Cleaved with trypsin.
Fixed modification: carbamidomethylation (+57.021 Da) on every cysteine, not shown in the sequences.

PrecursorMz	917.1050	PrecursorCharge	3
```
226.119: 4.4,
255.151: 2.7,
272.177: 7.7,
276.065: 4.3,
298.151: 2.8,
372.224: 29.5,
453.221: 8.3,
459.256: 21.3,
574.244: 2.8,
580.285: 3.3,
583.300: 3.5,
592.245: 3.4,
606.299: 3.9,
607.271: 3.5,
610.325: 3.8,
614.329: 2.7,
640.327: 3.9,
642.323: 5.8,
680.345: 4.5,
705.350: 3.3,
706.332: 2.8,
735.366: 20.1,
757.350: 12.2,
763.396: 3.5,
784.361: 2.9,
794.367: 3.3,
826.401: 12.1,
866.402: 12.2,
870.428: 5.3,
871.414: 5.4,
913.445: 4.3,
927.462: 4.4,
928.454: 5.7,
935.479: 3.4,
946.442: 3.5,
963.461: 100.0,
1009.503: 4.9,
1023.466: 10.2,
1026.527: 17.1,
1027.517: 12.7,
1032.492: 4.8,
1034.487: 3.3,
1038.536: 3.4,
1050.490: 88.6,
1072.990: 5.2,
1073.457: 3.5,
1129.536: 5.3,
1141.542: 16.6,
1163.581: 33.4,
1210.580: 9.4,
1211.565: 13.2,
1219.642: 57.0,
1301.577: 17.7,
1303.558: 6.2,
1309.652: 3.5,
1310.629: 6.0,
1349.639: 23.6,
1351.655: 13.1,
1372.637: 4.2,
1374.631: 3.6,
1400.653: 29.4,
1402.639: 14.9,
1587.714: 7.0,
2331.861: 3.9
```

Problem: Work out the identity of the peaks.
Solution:
372.224: y3
459.256: y4
735.366: y6
866.402: y7
963.461: y8
1050.490: y9
1163.581: y10
1349.639: y11
642.323: b5
757.350: b6
870.428: b7
927.462: b8
1026.527: b9
1141.542: b10
1301.577: b11
1400.653: b12
946.442: y8-NH3
1032.492: y9-H2O
614.329: a5
226.119: internal PQ
276.065: internal DC
592.245: internal PMFES

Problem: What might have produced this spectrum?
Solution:
#1 IDYLHDLGVDCVWLSPMFESPQK: 99%